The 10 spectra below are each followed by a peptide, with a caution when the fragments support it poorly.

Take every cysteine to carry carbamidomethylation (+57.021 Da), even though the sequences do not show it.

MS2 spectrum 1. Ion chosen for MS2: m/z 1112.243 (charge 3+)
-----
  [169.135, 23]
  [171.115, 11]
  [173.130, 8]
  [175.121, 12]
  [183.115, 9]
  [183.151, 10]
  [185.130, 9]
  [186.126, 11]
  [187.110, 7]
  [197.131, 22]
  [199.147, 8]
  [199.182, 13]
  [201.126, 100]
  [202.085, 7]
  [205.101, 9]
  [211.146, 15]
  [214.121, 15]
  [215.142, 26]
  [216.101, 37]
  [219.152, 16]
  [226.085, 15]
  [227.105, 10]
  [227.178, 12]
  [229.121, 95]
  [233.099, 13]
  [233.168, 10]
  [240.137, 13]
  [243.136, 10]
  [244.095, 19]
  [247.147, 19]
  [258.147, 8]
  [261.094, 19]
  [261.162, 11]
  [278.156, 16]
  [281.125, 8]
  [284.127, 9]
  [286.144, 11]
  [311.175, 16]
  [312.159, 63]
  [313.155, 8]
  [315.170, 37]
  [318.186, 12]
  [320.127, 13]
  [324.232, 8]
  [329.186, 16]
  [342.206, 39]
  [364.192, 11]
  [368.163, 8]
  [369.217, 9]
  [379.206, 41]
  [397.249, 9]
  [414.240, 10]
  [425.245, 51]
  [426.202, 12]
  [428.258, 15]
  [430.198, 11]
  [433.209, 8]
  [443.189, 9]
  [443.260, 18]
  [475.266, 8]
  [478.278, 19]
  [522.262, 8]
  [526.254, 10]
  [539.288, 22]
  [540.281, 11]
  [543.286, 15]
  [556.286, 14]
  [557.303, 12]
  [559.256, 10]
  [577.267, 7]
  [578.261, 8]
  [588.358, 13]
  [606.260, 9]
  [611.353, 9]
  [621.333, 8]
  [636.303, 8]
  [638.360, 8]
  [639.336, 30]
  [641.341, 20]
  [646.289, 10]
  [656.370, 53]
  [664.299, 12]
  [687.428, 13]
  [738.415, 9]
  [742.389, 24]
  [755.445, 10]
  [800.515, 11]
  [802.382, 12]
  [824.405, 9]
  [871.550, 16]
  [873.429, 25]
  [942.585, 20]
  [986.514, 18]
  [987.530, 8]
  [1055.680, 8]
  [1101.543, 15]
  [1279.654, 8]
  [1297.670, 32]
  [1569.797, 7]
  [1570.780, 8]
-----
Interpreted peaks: none
Best match: no reliable match

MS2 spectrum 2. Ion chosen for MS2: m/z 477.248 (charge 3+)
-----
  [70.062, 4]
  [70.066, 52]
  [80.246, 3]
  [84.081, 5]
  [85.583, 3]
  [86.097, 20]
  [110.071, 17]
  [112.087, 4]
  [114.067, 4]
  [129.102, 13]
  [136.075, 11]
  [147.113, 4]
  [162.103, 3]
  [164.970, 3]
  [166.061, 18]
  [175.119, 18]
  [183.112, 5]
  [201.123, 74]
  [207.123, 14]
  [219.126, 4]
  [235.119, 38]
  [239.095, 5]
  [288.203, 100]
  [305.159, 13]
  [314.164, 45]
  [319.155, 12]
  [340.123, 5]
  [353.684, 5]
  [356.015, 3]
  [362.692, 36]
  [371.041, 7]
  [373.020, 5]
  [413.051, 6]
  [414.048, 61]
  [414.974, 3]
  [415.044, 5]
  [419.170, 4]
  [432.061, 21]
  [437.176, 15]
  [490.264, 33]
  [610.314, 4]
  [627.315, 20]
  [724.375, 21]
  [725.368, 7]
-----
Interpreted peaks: none
Best match: not identified

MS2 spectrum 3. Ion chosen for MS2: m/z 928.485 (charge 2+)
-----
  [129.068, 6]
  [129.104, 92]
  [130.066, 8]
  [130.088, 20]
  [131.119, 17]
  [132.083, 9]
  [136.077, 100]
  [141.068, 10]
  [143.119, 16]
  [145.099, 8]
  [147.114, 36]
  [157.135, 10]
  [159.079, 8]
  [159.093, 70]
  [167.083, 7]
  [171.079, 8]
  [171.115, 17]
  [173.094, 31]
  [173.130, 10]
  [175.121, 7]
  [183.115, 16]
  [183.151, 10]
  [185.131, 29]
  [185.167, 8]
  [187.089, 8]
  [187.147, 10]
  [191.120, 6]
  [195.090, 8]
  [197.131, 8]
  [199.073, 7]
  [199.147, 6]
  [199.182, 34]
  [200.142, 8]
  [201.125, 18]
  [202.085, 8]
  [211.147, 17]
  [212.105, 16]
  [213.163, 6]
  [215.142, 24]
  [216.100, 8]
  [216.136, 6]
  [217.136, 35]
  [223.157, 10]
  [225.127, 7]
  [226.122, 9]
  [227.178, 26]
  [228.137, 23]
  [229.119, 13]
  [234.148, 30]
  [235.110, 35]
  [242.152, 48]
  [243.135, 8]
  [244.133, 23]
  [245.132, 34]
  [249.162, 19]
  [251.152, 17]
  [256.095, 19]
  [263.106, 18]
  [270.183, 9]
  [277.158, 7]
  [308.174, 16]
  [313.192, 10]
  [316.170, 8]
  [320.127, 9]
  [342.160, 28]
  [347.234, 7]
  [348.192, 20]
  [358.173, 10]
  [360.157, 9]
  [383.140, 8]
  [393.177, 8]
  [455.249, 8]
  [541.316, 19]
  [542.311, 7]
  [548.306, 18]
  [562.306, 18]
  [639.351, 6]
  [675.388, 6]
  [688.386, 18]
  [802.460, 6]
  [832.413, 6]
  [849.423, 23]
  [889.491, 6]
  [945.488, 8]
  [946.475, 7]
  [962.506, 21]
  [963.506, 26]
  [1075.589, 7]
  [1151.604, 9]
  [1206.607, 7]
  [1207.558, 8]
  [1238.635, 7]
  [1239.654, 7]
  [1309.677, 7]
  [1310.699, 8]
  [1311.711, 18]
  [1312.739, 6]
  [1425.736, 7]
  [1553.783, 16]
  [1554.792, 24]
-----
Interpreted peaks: none
Best match: unassigned

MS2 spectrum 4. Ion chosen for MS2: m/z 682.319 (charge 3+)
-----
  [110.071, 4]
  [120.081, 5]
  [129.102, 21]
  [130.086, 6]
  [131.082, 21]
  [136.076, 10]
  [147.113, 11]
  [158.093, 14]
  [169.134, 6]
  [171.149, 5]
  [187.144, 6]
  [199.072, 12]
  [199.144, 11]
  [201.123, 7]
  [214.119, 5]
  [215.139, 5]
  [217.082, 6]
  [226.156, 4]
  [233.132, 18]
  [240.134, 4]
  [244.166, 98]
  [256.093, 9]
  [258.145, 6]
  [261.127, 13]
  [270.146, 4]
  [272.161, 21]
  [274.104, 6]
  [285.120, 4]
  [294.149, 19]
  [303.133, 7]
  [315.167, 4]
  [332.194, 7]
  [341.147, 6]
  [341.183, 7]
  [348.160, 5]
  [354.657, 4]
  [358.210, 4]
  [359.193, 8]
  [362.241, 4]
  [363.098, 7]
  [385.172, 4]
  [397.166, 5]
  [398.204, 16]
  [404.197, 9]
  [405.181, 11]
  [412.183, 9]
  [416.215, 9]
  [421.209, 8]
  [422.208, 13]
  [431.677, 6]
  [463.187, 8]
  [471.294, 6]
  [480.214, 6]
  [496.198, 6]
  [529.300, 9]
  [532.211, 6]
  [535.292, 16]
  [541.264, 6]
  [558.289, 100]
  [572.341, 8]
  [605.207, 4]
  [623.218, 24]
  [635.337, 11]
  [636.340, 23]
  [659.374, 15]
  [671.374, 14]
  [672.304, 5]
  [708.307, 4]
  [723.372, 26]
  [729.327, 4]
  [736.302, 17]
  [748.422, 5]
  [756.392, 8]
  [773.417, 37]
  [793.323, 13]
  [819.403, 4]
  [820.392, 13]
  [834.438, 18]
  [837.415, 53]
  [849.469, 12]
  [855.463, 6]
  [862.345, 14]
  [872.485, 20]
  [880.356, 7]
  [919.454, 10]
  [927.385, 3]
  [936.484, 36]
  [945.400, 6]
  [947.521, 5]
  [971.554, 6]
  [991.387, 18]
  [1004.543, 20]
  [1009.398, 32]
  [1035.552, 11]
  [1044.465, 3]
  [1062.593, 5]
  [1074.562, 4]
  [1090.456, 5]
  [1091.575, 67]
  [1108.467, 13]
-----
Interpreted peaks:
mz,ion
129.102,y1-H2O
130.086,y1-NH3
147.113,y1
233.132,a2
240.134,internal IGS-H2O
256.093,internal GSE-H2O
258.145,internal IGS
261.127,b2
274.104,internal GSE
285.120,internal NST-H2O
294.149,y2
303.133,internal NST
348.160,b3
358.210,y3-CH4SO
363.098,internal SDC
404.197,y3-H2O
405.181,y3-NH3
416.215,internal NSTL
422.208,y3
463.187,b4
471.294,y4-CH4SO
535.292,y4
572.341,y5-CH4SO
605.207,b5-H2O
623.218,b5
636.340,y5
659.374,y6-CH4SO
672.304,b6-CH4SO
708.307,a6
723.372,y6
729.327,b7-CH4SO
736.302,b6
773.417,y7-CH4SO
793.323,b7
819.403,y7-H2O
820.392,y7-NH3
837.415,y7
862.345,b8-H2O
872.485,y8-CH4SO
880.356,b8
919.454,y8-NH3
936.484,y8
945.400,b9-CH4SO
971.554,y9-CH4SO
991.387,b9-H2O
1009.398,b9
1035.552,y9
1044.465,b10-CH4SO
1090.456,b10-H2O
1108.467,b10
Best match: M(+15.99)LSDCIGSEVVNSTLQM(+15.99)K isolated at M+1 - secure, 99%
Molecular formula: C82H142N22O32S3

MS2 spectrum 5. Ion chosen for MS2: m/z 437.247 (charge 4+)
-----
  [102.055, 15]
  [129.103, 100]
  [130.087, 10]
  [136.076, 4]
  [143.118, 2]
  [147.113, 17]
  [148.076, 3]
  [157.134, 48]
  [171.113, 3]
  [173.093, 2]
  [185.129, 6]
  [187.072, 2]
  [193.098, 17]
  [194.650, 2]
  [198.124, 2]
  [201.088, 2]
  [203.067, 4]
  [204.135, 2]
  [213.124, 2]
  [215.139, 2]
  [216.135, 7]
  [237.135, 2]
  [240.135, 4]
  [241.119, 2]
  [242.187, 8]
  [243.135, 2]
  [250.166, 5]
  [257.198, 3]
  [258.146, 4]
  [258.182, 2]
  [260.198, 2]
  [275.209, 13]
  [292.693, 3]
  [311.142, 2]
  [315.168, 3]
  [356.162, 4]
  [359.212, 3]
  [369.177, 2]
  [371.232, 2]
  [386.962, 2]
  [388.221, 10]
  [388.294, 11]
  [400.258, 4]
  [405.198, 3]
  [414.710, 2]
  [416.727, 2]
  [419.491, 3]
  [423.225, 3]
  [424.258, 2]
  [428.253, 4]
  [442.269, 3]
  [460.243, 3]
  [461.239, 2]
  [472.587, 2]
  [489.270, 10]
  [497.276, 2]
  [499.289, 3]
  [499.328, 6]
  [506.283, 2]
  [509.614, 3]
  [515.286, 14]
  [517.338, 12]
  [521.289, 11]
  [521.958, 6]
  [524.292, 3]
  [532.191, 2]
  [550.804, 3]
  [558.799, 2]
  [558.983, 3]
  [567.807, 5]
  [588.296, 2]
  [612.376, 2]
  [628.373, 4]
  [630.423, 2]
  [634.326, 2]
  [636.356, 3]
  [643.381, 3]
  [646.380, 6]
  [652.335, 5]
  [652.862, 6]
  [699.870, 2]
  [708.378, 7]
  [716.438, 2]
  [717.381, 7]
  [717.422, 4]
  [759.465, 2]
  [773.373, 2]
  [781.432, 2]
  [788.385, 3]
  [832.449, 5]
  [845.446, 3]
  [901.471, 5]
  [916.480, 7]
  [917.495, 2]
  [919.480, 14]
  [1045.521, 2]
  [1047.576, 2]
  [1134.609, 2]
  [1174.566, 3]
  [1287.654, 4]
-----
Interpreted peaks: none
Best match: not identified

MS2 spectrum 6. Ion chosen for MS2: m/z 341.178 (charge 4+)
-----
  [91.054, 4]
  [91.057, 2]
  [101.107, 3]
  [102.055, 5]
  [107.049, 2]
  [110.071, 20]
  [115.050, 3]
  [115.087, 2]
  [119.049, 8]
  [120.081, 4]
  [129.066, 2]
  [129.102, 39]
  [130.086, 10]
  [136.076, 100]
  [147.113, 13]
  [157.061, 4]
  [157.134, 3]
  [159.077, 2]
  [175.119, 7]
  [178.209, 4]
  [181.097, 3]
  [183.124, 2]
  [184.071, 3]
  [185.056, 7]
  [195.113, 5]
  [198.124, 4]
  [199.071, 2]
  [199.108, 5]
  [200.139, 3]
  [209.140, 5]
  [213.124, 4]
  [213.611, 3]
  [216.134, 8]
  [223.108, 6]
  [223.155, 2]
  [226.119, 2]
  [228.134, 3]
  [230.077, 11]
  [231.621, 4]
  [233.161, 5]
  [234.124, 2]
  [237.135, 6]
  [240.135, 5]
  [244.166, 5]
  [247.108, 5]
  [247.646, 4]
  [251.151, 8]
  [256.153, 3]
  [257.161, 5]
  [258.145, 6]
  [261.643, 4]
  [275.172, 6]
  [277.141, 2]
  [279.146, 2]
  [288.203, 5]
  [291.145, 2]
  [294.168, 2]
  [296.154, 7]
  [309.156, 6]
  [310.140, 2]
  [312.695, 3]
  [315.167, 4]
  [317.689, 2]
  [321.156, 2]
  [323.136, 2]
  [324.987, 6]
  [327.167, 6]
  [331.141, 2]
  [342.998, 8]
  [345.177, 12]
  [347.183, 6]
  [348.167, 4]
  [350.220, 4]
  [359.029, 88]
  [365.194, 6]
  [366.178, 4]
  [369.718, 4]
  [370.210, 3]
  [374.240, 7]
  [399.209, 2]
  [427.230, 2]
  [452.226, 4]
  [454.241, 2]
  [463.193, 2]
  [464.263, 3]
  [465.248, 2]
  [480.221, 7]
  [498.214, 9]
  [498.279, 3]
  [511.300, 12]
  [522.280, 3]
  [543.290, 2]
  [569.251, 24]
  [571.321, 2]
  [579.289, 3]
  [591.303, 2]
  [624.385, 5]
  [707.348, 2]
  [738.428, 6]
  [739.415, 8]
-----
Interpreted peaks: none
Best match: no confident match

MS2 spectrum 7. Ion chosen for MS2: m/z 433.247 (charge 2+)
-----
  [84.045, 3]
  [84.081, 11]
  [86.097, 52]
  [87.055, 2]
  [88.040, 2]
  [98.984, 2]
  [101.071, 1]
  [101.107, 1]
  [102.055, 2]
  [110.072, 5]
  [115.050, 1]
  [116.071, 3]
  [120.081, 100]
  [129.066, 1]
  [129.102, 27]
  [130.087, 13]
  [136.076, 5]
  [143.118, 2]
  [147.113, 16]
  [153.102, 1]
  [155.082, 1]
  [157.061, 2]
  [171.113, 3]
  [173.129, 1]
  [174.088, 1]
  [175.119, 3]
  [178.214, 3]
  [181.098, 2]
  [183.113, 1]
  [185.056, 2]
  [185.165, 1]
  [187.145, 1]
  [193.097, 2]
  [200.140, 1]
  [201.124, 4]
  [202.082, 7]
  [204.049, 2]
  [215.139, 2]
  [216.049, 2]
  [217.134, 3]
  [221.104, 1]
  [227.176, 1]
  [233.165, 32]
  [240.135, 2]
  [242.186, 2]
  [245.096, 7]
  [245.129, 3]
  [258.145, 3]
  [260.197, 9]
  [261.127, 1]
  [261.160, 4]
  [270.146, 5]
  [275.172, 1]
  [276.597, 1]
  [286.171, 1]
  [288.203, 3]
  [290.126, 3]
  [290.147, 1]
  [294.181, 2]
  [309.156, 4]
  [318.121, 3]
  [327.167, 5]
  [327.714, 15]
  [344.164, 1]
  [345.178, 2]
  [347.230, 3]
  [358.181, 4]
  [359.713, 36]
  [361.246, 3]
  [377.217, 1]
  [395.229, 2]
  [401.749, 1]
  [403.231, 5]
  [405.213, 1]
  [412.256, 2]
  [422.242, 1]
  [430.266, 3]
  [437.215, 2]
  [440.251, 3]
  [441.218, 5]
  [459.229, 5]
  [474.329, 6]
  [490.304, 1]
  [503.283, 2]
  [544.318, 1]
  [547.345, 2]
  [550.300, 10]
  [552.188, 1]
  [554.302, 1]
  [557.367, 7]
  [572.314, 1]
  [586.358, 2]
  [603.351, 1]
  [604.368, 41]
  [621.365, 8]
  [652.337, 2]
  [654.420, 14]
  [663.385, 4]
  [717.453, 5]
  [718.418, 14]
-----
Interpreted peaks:
mz,ion
84.081,immonium K-NH3
86.097,immonium L/I
101.107,immonium K
120.081,immonium F
129.102,y1-H2O
130.087,y1-NH3
147.113,y1
187.145,internal LT-CO
215.139,internal LT
217.134,a2
242.186,y2-H2O
245.096,internal PM(+15.99)
245.129,b2
260.197,y2
261.127,internal M(+15.99)L
327.714,y6-CH4SO++
358.181,internal PM(+15.99)L
359.713,y6++
361.246,y3
459.229,internal PM(+15.99)LT
474.329,y4
557.367,y5-CH4SO
572.314,internal PM(+15.99)LTL
603.351,y5-H2O
621.365,y5
654.420,y6-CH4SO
718.418,y6
Best match: FPM(+15.99)LTLK - secure, 99%
Molecular formula: C41H68N8O10S

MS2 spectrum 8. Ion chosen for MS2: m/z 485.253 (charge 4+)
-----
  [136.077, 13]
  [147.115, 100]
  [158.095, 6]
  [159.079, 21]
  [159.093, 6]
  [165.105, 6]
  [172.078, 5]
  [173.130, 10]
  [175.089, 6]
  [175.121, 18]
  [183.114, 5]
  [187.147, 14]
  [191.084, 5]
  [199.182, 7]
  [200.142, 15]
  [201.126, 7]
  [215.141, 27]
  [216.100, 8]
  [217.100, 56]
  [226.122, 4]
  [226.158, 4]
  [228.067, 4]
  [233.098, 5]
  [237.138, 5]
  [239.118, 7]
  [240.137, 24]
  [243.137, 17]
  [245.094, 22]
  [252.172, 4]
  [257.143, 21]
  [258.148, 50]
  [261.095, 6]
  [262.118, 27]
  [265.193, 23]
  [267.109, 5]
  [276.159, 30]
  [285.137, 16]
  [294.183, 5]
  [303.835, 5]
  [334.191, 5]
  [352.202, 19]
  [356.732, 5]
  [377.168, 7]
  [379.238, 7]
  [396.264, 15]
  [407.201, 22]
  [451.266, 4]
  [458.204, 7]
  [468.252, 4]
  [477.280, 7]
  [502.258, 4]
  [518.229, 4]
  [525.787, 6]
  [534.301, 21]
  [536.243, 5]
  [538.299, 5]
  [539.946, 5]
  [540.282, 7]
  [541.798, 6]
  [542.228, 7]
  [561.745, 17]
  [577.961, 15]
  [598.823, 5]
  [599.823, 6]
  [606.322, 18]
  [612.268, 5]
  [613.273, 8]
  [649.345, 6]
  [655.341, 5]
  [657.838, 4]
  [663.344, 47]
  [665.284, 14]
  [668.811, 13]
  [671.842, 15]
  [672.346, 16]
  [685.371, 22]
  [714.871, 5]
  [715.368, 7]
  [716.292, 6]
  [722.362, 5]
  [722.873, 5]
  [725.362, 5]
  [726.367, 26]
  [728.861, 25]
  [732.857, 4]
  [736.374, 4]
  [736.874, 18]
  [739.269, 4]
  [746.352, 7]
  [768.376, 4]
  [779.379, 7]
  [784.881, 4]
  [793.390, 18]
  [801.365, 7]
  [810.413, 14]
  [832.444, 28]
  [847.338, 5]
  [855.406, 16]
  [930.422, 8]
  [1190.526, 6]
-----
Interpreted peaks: none
Best match: unknown

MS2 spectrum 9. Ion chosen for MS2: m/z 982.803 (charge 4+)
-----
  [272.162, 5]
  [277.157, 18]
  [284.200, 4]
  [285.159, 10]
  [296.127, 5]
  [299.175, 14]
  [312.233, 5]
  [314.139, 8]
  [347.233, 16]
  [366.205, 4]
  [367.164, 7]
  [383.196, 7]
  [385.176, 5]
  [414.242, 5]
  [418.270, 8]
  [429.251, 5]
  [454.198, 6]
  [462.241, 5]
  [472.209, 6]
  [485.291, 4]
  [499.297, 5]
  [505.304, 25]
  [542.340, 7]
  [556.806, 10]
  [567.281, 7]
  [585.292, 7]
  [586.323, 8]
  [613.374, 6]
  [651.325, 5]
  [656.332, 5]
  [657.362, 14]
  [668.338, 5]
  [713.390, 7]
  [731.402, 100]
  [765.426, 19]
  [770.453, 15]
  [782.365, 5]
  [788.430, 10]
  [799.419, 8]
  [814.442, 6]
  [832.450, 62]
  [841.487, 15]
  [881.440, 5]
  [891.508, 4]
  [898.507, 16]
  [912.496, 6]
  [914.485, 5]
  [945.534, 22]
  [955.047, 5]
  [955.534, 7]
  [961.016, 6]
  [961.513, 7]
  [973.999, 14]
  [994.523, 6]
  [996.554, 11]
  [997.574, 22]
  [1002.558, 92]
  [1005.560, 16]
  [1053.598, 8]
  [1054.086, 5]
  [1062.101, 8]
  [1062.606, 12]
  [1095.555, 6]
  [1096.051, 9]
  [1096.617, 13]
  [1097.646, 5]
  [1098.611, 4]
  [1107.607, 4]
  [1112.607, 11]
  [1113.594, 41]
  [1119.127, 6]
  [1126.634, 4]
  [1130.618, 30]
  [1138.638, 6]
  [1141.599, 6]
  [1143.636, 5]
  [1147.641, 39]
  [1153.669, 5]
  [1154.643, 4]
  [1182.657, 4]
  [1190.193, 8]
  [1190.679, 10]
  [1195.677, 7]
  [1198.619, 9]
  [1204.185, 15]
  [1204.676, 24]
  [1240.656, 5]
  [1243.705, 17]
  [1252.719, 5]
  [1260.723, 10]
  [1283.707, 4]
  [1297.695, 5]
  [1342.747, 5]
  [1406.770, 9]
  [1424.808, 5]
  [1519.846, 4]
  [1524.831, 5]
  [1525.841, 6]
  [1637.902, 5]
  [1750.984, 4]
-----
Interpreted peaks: none
Best match: no confident match

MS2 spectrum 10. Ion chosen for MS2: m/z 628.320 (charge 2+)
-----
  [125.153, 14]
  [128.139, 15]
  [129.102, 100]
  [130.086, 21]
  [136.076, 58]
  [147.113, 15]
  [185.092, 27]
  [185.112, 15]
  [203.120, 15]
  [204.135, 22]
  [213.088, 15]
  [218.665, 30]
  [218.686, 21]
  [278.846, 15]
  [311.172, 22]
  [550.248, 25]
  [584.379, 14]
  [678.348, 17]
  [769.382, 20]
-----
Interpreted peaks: none
Best match: no reliable match

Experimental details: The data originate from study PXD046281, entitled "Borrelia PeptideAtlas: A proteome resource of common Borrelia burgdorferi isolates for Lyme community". The sample was prepared from Borreliella burgdorferi.